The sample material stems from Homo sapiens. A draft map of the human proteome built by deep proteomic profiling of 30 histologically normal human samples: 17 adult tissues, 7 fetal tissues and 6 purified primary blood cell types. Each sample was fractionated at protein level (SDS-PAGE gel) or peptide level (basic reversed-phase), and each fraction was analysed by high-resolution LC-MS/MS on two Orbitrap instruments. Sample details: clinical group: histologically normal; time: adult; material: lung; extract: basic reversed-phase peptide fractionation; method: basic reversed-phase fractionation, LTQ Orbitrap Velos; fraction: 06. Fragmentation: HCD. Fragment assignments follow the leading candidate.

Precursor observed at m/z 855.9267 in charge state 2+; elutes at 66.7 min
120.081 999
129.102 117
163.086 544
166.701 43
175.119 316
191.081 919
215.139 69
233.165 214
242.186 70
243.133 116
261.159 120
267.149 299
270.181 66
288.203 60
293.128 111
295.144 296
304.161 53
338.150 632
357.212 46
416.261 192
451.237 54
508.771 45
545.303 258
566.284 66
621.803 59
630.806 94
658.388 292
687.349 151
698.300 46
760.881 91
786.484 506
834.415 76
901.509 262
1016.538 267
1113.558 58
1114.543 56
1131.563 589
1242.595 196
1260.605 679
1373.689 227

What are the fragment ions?
- 120.081: imm F
- 163.086: a1
- 175.119: y1
- 191.081: b1
- 215.139: internal LE-CO
- 233.165: internal FL-CO
- 242.186: internal KL
- 243.133: internal LE
- 261.159: internal FL
- 288.203: y2
- 338.150: b2
- 357.212: internal DKL
- 416.261: y3
- 451.237: b3
- 508.771: y8²⁺
- 545.303: y4
- 566.284: y9²⁺
- 621.803: y10-H2O²⁺
- 630.806: y10²⁺
- 658.388: y5
- 687.349: y11²⁺
- 760.881: y12²⁺
- 786.484: y6
- 901.509: y7
- 1016.538: y8
- 1113.558: y9-H2O
- 1114.543: y9-NH3
- 1131.563: y9
- 1242.595: y10-H2O
- 1260.605: y10
- 1373.689: y11

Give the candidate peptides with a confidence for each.
(+43.01)-FFLEDDDKLEQIR (99%)

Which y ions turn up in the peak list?
y1, y2, y3, y4, y5, y6, y7, y8, y9, y10, y11 and y12.

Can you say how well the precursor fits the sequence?
m/z (calc) = 855.9203; error = +7.5 ppm.

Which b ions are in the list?
b1, b2 and b3.

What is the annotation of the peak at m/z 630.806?
The m/z 630.806 peak is y10²⁺, meaning the last 10 residues (EDDDKLEQIR), charge 2+.